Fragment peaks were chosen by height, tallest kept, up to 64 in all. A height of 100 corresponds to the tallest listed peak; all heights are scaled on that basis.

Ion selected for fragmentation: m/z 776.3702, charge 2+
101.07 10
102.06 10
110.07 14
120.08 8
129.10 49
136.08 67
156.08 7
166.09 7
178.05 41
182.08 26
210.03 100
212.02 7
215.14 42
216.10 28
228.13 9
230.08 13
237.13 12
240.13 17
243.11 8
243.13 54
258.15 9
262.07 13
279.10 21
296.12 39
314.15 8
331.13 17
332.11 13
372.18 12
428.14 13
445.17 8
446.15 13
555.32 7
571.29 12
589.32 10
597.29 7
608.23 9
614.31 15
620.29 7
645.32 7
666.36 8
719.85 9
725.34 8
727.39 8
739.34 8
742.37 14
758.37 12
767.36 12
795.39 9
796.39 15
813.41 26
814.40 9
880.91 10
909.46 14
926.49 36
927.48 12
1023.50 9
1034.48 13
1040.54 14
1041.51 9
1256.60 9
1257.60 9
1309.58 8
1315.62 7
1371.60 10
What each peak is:
182.08 → y1
296.12 → y2
739.34 → y6
1309.58 → y11
243.13 → b2
372.18 → b3
614.31 → b5
742.37 → b6
813.41 → b7
926.49 → b8
1040.54 → b9
571.29 → b10++
1256.60 → b11
279.10 → y2-NH3
608.23 → y5-H2O
597.29 → b5-NH3
725.34 → b6-NH3
795.39 → b7-H2O
796.39 → b7-NH3
909.46 → b8-NH3
1023.50 → b9-NH3
620.29 → b11-NH3++
215.14 → a2
767.36 → precursor-H2O++
216.10 → int(NT)
228.13 → int(LN)
230.08 → int(DN)
240.13 → int(EK-H2O)
243.11 → int(NQ)
258.15 → int(EK)
314.15 → int(NQA)
331.13 → int(NTD)
445.17 → int(NTDN)
101.07 → Q immonium
102.06 → E immonium
136.08 → Y immonium
1257.60 → b11 isotope
Interpretation: IEEKNQALNTDNY (99%)
Monoisotopic mass: 1550.7213 Da
Matched intensity: 60%
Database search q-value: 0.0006
Taxon: Homo sapiens
Order taken from the database: I1-E2, K4-N5

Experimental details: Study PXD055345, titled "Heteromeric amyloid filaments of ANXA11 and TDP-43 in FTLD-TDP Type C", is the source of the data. The sample was prepared from Homo sapiens. Conditions of this sample: material: prefrontal cortex, sarkosyl-insoluble filament extract; clinical group: FTLD-TDP type C; extract: sarkosyl-insoluble, chymotrypsin digest; fraction: 1. enzyme=chymotrypsin. Instrument: Q Exactive Plus, HCD.